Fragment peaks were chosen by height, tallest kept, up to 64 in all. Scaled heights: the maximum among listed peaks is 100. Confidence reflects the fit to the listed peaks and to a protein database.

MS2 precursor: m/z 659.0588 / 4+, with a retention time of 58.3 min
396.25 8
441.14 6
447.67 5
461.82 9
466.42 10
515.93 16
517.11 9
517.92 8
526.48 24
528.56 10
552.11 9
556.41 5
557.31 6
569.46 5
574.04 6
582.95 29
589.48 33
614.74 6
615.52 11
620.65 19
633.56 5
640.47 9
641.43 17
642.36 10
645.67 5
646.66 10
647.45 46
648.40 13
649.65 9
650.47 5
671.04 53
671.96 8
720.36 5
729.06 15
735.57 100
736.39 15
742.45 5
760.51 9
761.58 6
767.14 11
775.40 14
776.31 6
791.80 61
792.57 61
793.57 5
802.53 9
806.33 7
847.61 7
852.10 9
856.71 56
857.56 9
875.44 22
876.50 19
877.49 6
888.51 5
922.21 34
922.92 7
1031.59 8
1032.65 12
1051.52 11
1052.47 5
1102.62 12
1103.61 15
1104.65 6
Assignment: TREFEQMEIEYFVRPEESDAK, 99%
Modifications: none
Elemental formula: C115H173N29O40S
Calculated mass: 2632.2115 Da
Measured neutral mass: 2632.206 Da
Fragment assignments: {"735.57": "y12 2+", "791.80": "y13 2+", "856.71": "y14 2+", "671.04": "y11 2+", "647.45": "b10 2+", "922.21": "y15 2+", "589.48": "y10 2+", "582.95": "b9 2+", "526.48": "b8 2+", "620.65": "b14 3+", "515.93": "y9 2+", "729.06": "b11 2+", "775.40": "y7", "1051.52": "b8", "528.56": "y13 3+", "466.42": "y8 2+", "802.53": "b12 2+", "461.82": "b7 2+", "852.10": "b13 2+", "396.25": "b6 2+", "776.31": "y7 isotope", "1052.47": "b8 isotope"}

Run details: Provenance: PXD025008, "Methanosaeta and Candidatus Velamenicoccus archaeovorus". Sample conditions: run type: fraction series; organism: Methanosaeta and Candidatus Velamenicoccus archaeovorus (enrichment culture); material: cells; medium: methanogenic medium with limonene as carbon source; extract: 10 000 S pellet (10kS cells); fraction: gel slice 02. Enzymatic digestion was performed using trypsin. The instrument was LTQ Orbitrap Velos, and the fragmentation method was CID. Fragments were measured at unit resolution, so match them within 0.5 m/z.